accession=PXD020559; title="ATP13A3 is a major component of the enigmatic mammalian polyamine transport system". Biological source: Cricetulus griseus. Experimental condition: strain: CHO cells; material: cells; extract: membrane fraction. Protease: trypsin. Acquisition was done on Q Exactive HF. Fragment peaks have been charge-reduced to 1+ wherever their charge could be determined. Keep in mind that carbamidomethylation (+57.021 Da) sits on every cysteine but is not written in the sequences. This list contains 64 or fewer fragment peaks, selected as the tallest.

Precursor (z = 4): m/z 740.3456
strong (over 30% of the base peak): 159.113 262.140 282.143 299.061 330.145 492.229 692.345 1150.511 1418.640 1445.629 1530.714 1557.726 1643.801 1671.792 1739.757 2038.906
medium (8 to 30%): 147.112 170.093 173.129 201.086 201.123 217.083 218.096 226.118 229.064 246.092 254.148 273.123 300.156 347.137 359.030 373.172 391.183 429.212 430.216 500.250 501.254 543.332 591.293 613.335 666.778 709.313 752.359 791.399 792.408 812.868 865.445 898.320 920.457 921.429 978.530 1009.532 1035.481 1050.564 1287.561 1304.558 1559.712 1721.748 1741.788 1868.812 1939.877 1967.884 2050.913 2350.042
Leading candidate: ASVS(ph)ELACIYSALILHDDEVTVTEDK
Chance of being right: 35%
Could also be: AS(ph)VSELACIYSALILHDDEVTVTEDK, probability 25%; ASVSELACIY(ph)SALILHDDEVTVTEDK, probability 20%; ASVSELACIYS(ph)ALILHDDEVTVTEDK, probability 5%
Same sequence; the site is what is uncertain.
From protein: Large ribosomal subunit protein P1 (Rplp1, A0A8C2MV50)
Organism: Cricetulus griseus
Assigned peaks for the first candidate: 147.11: y1, 262.14: y2, 391.18: y3, 492.23: y4, 591.29: y5, 692.35: y6, 920.46: y8, 1035.48: y9, 1150.51: y10, 1287.56: y11, 898.32: b8, 1445.63: b13, 1671.79: b15, 2038.91: b18, 373.17: y3-H2O, 2350.04: b21-H2O, 1643.80: a15